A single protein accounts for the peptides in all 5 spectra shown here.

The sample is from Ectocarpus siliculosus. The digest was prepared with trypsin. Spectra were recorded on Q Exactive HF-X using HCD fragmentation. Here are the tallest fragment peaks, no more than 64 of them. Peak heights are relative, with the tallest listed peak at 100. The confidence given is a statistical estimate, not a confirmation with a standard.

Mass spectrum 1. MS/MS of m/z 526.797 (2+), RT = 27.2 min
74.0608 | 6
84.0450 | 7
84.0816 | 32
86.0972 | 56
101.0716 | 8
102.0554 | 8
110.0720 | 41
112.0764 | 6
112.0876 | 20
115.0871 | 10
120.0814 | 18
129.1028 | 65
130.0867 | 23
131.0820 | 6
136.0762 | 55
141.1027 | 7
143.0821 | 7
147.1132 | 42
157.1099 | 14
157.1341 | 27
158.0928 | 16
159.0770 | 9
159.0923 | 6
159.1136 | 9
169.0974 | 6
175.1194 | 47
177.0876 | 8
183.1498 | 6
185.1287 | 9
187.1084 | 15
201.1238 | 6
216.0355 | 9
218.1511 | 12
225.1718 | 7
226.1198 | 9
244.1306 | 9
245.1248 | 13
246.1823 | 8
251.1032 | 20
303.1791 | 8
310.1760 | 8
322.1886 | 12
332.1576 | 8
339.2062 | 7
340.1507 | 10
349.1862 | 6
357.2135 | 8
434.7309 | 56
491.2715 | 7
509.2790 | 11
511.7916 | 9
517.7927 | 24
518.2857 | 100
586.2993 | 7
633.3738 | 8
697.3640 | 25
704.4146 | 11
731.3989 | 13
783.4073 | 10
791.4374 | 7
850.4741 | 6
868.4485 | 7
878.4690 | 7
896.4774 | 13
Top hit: RLYSIASSR
Match confidence: firm, 99%
Other candidates: none close
Peak annotations:
74.0608 | 6 = ?
84.0450 | 7 = ?
84.0816 | 32 = ?
86.0972 | 56 = immonium L/I
101.0716 | 8 = ?
102.0554 | 8 = ?
110.0720 | 41 = ?
112.0764 | 6 = ?
112.0876 | 20 = immonium R-NH3
115.0871 | 10 = ?
120.0814 | 18 = ?
129.1028 | 65 = ?
130.0867 | 23 = ?
131.0820 | 6 = ?
136.0762 | 55 = immonium Y
141.1027 | 7 = ?
143.0821 | 7 = ?
147.1132 | 42 = ?
157.1099 | 14 = y1-H2O+
157.1341 | 27 = ?
158.0928 | 16 = y1-NH3+
159.0770 | 9 = ?
159.0923 | 6 = ?
159.1136 | 9 = ?
169.0974 | 6 = ?
175.1194 | 47 = y1+
177.0876 | 8 = ?
183.1498 | 6 = ?
185.1287 | 9 = ?
187.1084 | 15 = ?
201.1238 | 6 = ?
216.0355 | 9 = ?
218.1511 | 12 = ?
225.1718 | 7 = ?
226.1198 | 9 = ?
244.1306 | 9 = ?
245.1248 | 13 = y2-NH3+
246.1823 | 8 = ?
251.1032 | 20 = ?
303.1791 | 8 = ?
310.1760 | 8 = ?
322.1886 | 12 = ?
332.1576 | 8 = y3-NH3+
339.2062 | 7 = ?
340.1507 | 10 = ?
349.1862 | 6 = y3+
357.2135 | 8 = ?
434.7309 | 56 = ?
491.2715 | 7 = ?
509.2790 | 11 = ?
511.7916 | 9 = ?
517.7927 | 24 = precursor-H2O++
518.2857 | 100 = precursor-NH3++
586.2993 | 7 = ?
633.3738 | 8 = b5+
697.3640 | 25 = ?
704.4146 | 11 = b6+
731.3989 | 13 = ?
783.4073 | 10 = y7+
791.4374 | 7 = b7+
850.4741 | 6 = ?
868.4485 | 7 = ?
878.4690 | 7 = b8+
896.4774 | 13 = y8+

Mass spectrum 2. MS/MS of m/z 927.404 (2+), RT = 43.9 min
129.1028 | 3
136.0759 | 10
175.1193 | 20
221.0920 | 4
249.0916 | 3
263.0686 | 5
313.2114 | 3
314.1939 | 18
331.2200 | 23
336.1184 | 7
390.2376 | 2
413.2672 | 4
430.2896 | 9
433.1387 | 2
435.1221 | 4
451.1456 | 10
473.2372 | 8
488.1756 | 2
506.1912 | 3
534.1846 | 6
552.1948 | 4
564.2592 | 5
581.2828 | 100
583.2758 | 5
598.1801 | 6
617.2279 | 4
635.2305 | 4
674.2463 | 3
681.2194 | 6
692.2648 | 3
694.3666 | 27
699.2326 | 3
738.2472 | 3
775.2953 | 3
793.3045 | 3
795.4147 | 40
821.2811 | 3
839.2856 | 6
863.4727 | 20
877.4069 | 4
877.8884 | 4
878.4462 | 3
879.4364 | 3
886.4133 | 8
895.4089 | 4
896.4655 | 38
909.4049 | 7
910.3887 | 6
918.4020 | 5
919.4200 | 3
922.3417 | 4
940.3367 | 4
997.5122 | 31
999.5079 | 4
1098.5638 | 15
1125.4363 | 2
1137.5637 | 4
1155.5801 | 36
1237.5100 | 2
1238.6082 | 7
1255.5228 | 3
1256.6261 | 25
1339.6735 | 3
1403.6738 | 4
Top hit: YGDDM(+15.99)TGTTTTLC(+47.98)VRR
Match confidence: good, 90%
Other candidates: none close
Peak annotations:
129.1028 | 3 = ?
136.0759 | 10 = immonium Y
175.1193 | 20 = y1+
221.0920 | 4 = b2+
249.0916 | 3 = int M(+15.99)T
263.0686 | 5 = int DM(+15.99)
313.2114 | 3 = y2-H2O+
314.1939 | 18 = y2-NH3+
331.2200 | 23 = y2+
336.1184 | 7 = b3+
390.2376 | 2 = ?
413.2672 | 4 = ?
430.2896 | 9 = y3+
433.1387 | 2 = b4-H2O+
435.1221 | 4 = ?
451.1456 | 10 = b4+
473.2372 | 8 = ?
488.1756 | 2 = ?
506.1912 | 3 = ?
534.1846 | 6 = b5-CH4SO+
552.1948 | 4 = ?
564.2592 | 5 = y4-NH3+
581.2828 | 100 = y4+
583.2758 | 5 = ?
598.1801 | 6 = b5+
617.2279 | 4 = ?
635.2305 | 4 = b6-CH4SO+
674.2463 | 3 = ?
681.2194 | 6 = b6-H2O+
692.2648 | 3 = ?
694.3666 | 27 = y5+
699.2326 | 3 = b6+
738.2472 | 3 = b7-H2O+
775.2953 | 3 = ?
793.3045 | 3 = b8-CH4SO+
795.4147 | 40 = y6+
821.2811 | 3 = ?
839.2856 | 6 = b8-H2O+
863.4727 | 20 = ?
877.4069 | 4 = ?
877.8884 | 4 = ?
878.4462 | 3 = y7-H2O+
879.4364 | 3 = y7-NH3+
886.4133 | 8 = ?
895.4089 | 4 = precursor-CH4SO++
896.4655 | 38 = y7+
909.4049 | 7 = ?
910.3887 | 6 = ?
918.4020 | 5 = precursor-H2O++
919.4200 | 3 = ?
922.3417 | 4 = ?
940.3367 | 4 = b9-H2O+
997.5122 | 31 = y8+
999.5079 | 4 = ?
1098.5638 | 15 = y9+
1125.4363 | 2 = ?
1137.5637 | 4 = y10-H2O+
1155.5801 | 36 = y10+
1237.5100 | 2 = ?
1238.6082 | 7 = y11-H2O+
1255.5228 | 3 = b12-H2O+
1256.6261 | 25 = y11+
1339.6735 | 3 = ?
1403.6738 | 4 = y12+

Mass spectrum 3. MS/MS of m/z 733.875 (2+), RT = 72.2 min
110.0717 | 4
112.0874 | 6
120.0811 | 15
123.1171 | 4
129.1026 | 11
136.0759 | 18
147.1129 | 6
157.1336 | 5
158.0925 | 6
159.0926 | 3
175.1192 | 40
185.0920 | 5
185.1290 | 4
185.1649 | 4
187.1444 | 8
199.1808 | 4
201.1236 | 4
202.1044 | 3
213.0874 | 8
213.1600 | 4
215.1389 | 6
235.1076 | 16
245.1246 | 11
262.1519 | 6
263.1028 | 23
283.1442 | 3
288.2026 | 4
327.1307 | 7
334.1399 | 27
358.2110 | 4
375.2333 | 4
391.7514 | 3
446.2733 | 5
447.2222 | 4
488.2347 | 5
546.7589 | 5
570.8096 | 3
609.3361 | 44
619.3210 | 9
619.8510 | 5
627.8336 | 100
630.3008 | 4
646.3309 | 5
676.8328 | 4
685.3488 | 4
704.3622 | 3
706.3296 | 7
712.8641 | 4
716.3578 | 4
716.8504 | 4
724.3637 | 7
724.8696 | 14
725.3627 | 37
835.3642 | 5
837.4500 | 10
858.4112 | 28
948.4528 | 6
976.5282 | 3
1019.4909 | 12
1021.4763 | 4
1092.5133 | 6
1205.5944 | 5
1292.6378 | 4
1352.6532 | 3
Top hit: PDNFRLDYALSR
Match confidence: firm, 99%
Other candidates: none close
Peak annotations:
110.0717 | 4 = ?
112.0874 | 6 = immonium R-NH3
120.0811 | 15 = immonium F
123.1171 | 4 = ?
129.1026 | 11 = ?
136.0759 | 18 = immonium Y
147.1129 | 6 = ?
157.1336 | 5 = int AL-CO
158.0925 | 6 = y1-NH3+
159.0926 | 3 = ?
175.1192 | 40 = y1+
185.0920 | 5 = a2+
185.1290 | 4 = int AL
185.1649 | 4 = ?
187.1444 | 8 = ?
199.1808 | 4 = ?
201.1236 | 4 = int LS
202.1044 | 3 = ?
213.0874 | 8 = b2+
213.1600 | 4 = ?
215.1389 | 6 = ?
235.1076 | 16 = int YA
245.1246 | 11 = y2-NH3+
262.1519 | 6 = y2+
263.1028 | 23 = ?
283.1442 | 3 = ?
288.2026 | 4 = ?
327.1307 | 7 = b3+
334.1399 | 27 = ?
358.2110 | 4 = y3-NH3+
375.2333 | 4 = y3+
391.7514 | 3 = ?
446.2733 | 5 = y4+
447.2222 | 4 = ?
488.2347 | 5 = ?
546.7589 | 5 = b9++
570.8096 | 3 = y9++
609.3361 | 44 = y5+
619.3210 | 9 = y10-NH3++
619.8510 | 5 = ?
627.8336 | 100 = y10++
630.3008 | 4 = b5+
646.3309 | 5 = ?
676.8328 | 4 = y11-NH3++
685.3488 | 4 = y11++
704.3622 | 3 = ?
706.3296 | 7 = ?
712.8641 | 4 = ?
716.3578 | 4 = ?
716.8504 | 4 = ?
724.3637 | 7 = y6+
724.8696 | 14 = precursor-H2O++
725.3627 | 37 = precursor-NH3++
835.3642 | 5 = ?
837.4500 | 10 = y7+
858.4112 | 28 = b7+
948.4528 | 6 = ?
976.5282 | 3 = y8-NH3+
1019.4909 | 12 = ?
1021.4763 | 4 = b8+
1092.5133 | 6 = b9+
1205.5944 | 5 = b10+
1292.6378 | 4 = b11+
1352.6532 | 3 = y11-NH3+

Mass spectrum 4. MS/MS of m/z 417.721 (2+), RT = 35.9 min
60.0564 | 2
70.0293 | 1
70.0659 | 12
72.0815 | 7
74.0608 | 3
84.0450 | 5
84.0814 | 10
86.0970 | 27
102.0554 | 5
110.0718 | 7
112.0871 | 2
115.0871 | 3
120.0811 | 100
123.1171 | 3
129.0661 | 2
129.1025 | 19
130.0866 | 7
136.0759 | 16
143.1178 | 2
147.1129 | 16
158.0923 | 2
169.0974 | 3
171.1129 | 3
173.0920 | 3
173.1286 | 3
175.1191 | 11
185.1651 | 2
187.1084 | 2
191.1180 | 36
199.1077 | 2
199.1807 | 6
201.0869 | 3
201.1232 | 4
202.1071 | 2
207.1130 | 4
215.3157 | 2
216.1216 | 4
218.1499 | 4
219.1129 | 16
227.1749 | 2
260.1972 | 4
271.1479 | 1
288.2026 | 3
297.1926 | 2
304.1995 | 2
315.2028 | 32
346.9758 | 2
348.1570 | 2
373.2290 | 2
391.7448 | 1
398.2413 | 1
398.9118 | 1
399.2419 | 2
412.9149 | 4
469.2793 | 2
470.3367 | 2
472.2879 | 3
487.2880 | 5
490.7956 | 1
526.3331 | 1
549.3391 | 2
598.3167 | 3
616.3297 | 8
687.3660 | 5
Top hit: FAEATPAK
Match confidence: firm, 99%
Other candidates: none close
Peak annotations:
60.0564 | 2 = ?
70.0293 | 1 = ?
70.0659 | 12 = immonium P
72.0815 | 7 = ?
74.0608 | 3 = immonium T
84.0450 | 5 = immonium E-H2O
84.0814 | 10 = immonium K-NH3
86.0970 | 27 = ?
102.0554 | 5 = immonium E
110.0718 | 7 = ?
112.0871 | 2 = ?
115.0871 | 3 = ?
120.0811 | 100 = immonium F
123.1171 | 3 = ?
129.0661 | 2 = ?
129.1025 | 19 = y1-H2O+
130.0866 | 7 = y1-NH3+
136.0759 | 16 = ?
143.1178 | 2 = ?
147.1129 | 16 = y1+
158.0923 | 2 = ?
169.0974 | 3 = int PA
171.1129 | 3 = int TP-CO
173.0920 | 3 = int AT
173.1286 | 3 = ?
175.1191 | 11 = ?
185.1651 | 2 = ?
187.1084 | 2 = ?
191.1180 | 36 = a2+
199.1077 | 2 = int TP
199.1807 | 6 = ?
201.0869 | 3 = int AE
201.1232 | 4 = y2-NH3+
202.1071 | 2 = ?
207.1130 | 4 = ?
215.3157 | 2 = ?
216.1216 | 4 = ?
218.1499 | 4 = y2+
219.1129 | 16 = b2+
227.1749 | 2 = ?
260.1972 | 4 = ?
271.1479 | 1 = ?
288.2026 | 3 = ?
297.1926 | 2 = y3-H2O+
304.1995 | 2 = ?
315.2028 | 32 = y3+
346.9758 | 2 = ?
348.1570 | 2 = b3+
373.2290 | 2 = ?
391.7448 | 1 = ?
398.2413 | 1 = y4-H2O+
398.9118 | 1 = ?
399.2419 | 2 = ?
412.9149 | 4 = ?
469.2793 | 2 = y5-H2O+
470.3367 | 2 = ?
472.2879 | 3 = ?
487.2880 | 5 = y5+
490.7956 | 1 = ?
526.3331 | 1 = ?
549.3391 | 2 = ?
598.3167 | 3 = y6-H2O+
616.3297 | 8 = y6+
687.3660 | 5 = y7+

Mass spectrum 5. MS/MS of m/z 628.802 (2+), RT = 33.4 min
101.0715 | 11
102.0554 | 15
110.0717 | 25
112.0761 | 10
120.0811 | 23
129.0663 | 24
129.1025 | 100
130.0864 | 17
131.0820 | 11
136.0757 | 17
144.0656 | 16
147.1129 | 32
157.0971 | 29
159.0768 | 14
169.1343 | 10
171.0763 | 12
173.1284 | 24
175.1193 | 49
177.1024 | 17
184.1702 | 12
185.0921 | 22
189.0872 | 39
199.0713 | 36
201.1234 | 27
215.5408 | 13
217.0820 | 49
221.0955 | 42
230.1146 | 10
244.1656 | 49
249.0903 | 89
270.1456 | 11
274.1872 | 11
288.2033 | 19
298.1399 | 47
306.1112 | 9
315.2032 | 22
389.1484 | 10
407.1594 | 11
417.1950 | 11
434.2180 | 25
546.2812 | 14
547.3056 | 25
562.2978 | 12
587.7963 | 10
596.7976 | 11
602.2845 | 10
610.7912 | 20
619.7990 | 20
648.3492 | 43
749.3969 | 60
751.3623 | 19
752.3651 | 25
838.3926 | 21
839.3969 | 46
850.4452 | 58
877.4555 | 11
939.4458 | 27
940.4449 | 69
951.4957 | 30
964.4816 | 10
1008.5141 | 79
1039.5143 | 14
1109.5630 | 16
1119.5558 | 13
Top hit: M(+15.99)TGTTTTLC(+57.02)VR
Match confidence: firm, 99%
Other candidates: none close
Peak annotations:
101.0715 | 11 = ?
102.0554 | 15 = ?
110.0717 | 25 = ?
112.0761 | 10 = ?
120.0811 | 23 = ?
129.0663 | 24 = ?
129.1025 | 100 = ?
130.0864 | 17 = ?
131.0820 | 11 = ?
136.0757 | 17 = ?
144.0656 | 16 = ?
147.1129 | 32 = ?
157.0971 | 29 = ?
159.0768 | 14 = ?
169.1343 | 10 = ?
171.0763 | 12 = ?
173.1284 | 24 = ?
175.1193 | 49 = y1+
177.1024 | 17 = ?
184.1702 | 12 = ?
185.0921 | 22 = b2-CH4SO+
189.0872 | 39 = ?
199.0713 | 36 = ?
201.1234 | 27 = ?
215.5408 | 13 = ?
217.0820 | 49 = ?
221.0955 | 42 = a2+
230.1146 | 10 = ?
244.1656 | 49 = ?
249.0903 | 89 = b2+
270.1456 | 11 = ?
274.1872 | 11 = y2+
288.2033 | 19 = ?
298.1399 | 47 = ?
306.1112 | 9 = b3+
315.2032 | 22 = ?
389.1484 | 10 = b4-H2O+
407.1594 | 11 = b4+
417.1950 | 11 = y3-NH3+
434.2180 | 25 = y3+
546.2812 | 14 = y10-H2O++
547.3056 | 25 = y4+
562.2978 | 12 = ?
587.7963 | 10 = ?
596.7976 | 11 = ?
602.2845 | 10 = ?
610.7912 | 20 = ?
619.7990 | 20 = precursor-H2O++
648.3492 | 43 = y5+
749.3969 | 60 = y6+
751.3623 | 19 = ?
752.3651 | 25 = ?
838.3926 | 21 = ?
839.3969 | 46 = ?
850.4452 | 58 = y7+
877.4555 | 11 = ?
939.4458 | 27 = ?
940.4449 | 69 = ?
951.4957 | 30 = y8+
964.4816 | 10 = ?
1008.5141 | 79 = y9+
1039.5143 | 14 = ?
1109.5630 | 16 = y10+
1119.5558 | 13 = ?

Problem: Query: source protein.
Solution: ferredoxin--NADP(+) reductase (Esi_0112_0005, D8LCX8).

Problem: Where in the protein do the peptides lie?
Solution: RLYSIASSR (159-167), YGDDMTGTTTTLCVRR (168-183), MTGTTTTLCVR (172-182), FAEATPAK (256-263), PDNFRLDYALSR (296-307).

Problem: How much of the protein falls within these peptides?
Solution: 45 of 414 residues (11%).